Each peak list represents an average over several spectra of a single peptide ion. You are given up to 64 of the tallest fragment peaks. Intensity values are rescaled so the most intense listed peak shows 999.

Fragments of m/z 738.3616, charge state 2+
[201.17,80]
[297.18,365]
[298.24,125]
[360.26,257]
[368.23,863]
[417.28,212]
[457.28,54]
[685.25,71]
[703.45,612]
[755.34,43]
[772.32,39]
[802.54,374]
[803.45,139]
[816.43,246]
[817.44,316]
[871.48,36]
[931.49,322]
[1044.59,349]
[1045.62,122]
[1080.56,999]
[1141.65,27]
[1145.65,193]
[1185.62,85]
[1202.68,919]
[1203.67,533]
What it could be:
  C(+57.02)IGTNQVDLDAAAK (90%)
Mods: carbamidomethylation on C1
Molecular formula: C60H102N18O23S
Calculated monoisotopic mass: 1474.7086 Da
Matched intensity: 51%
Bond coverage: 6 of 13
Source protein: D-3-phosphoglycerate dehydrogenase (serA, P0A9T0)
Protein positions: 83-96
Organism: Escherichia coli
Residues whose order the peaks leave open: C1-I2, N5-Q6, D8-D10, A11-K14
Peaks accounted for: 360.26 (y4) | 703.45 (y7) | 802.54 (y8) | 1044.59 (y10) | 1145.65 (y11) | 1202.68 (y12) | 201.17 (y2-NH3) | 457.28 (y5-H2O) | 1185.62 (y12-NH3) | 755.34 (b7-H2O) | 871.48 (b8-NH3) | 803.45 (y8 isotope) | 1045.62 (y10 isotope) | 1203.67 (y12 isotope)

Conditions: The sample analysed here came from Escherichia coli. Fragmentation: HCD. Expect fragment mass errors of up to 0.5 m/z.